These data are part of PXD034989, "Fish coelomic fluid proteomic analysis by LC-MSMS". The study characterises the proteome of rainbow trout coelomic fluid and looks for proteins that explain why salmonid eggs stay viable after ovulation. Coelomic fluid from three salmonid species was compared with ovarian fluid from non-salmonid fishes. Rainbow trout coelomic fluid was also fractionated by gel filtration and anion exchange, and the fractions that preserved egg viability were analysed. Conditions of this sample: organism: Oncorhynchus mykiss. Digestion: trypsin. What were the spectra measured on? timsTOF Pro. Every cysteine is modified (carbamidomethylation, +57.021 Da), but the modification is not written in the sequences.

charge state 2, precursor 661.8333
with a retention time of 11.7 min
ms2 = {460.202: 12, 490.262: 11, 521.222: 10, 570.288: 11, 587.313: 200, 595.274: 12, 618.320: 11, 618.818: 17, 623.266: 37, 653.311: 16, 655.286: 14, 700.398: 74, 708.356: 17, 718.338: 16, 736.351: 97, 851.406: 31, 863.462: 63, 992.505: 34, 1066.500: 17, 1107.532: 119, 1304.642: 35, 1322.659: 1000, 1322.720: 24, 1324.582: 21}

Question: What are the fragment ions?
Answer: y5 at 490.262, y6 +P at 587.313, y7 +L at 700.398, y8 +Y at 863.462, y9 +E at 992.505, y10 +D at 1107.532, y11++ +K at 618.320, b4 at 460.202, b5 +Y at 623.266, b6 +L at 736.351, y6-NH3 at 570.288, b6-H2O at 718.338, a5 at 595.274, a6 at 708.356, parent at 1322.659, int DEYL at 521.222, y11++ 13C at 618.818

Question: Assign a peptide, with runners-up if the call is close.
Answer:
1) SKDEYLPGNTAK (0.99)

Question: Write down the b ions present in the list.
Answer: b4, b5 and b6.